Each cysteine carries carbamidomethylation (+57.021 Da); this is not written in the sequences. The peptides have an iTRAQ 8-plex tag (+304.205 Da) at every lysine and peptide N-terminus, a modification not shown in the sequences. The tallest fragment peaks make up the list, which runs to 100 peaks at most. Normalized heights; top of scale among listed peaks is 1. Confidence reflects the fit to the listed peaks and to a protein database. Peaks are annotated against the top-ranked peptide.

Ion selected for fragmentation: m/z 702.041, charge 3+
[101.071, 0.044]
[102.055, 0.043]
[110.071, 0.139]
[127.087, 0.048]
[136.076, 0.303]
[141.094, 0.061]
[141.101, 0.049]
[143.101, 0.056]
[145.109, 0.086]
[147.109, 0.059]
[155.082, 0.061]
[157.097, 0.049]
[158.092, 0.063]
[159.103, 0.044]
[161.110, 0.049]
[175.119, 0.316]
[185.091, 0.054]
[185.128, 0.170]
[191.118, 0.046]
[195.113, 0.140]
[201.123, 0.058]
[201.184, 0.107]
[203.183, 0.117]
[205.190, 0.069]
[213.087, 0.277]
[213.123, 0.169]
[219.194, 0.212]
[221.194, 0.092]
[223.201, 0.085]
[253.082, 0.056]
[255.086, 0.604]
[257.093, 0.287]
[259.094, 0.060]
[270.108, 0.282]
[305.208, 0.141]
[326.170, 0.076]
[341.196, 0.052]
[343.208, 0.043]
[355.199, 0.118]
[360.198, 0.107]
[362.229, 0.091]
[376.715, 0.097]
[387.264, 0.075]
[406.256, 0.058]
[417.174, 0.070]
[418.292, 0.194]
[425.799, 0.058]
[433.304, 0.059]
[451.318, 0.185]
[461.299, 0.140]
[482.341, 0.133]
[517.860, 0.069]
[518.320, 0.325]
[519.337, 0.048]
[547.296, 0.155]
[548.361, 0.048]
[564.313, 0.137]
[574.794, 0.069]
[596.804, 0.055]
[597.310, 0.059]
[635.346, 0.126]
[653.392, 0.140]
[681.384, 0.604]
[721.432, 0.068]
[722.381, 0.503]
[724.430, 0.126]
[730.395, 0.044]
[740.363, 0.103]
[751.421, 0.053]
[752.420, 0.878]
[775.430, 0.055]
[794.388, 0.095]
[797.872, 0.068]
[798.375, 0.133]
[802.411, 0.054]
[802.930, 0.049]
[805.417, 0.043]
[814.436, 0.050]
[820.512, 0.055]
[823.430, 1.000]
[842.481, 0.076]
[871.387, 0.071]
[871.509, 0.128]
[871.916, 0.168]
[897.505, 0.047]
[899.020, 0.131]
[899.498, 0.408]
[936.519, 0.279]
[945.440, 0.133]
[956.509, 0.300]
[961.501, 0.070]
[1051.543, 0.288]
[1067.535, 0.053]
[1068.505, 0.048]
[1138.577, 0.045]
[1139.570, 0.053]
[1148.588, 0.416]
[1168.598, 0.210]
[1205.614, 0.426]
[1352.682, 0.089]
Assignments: {"175.119": "y1 +R", "564.313": "y4 +FLE", "635.346": "y5 +A", "722.381": "y6 +S", "823.430": "y7 +T", "936.519": "y8 +I", "1051.543": "y9 +D", "1148.588": "y10 +P", "574.794": "y10++", "1205.614": "y11 +G", "1352.682": "y12 +F", "362.229": "b1 +G", "461.299": "b2 +V", "518.320": "b3 +G", "681.384": "b4 +Y", "752.420": "b5 +A", "899.498": "b6 +F", "956.509": "b7 +G", "1168.598": "b9 +PD", "158.092": "y1-NH3", "547.296": "y4-NH3", "805.417": "y7-H2O", "433.304": "a2", "653.392": "a4", "724.430": "a5", "127.087": "GP-CO internal", "155.082": "GP internal", "157.097": "VG internal", "185.091": "PD-CO internal", "213.087": "PD internal", "270.108": "GPD internal", "326.170": "PDI internal", "417.174": "FGPD internal", "102.055": "E immonium", "136.076": "Y immonium"}
Best match: GVGYAFGPDITSAFLER (0.99)
PTMs: only the fixed ones | Monoisotopic mass: 2103.0944 Da | Protein: Serine/threonine-protein phosphatase T (PTTT1_LOCUS2572, A0A8J9RZD4) | Protein positions: 416-432 | Protein's organism: Phaeodactylum tricornutum | Measured neutral mass: 2103.101 Da | Residues the ladder does not order: F14-E16

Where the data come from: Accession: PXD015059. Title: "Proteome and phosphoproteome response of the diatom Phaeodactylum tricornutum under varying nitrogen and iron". In terms of species, the sample is from Phaeodactylum tricornutum. The sample: material: cells. The protease used was trypsin. Mass spectrometer used: LTQ Orbitrap Velos.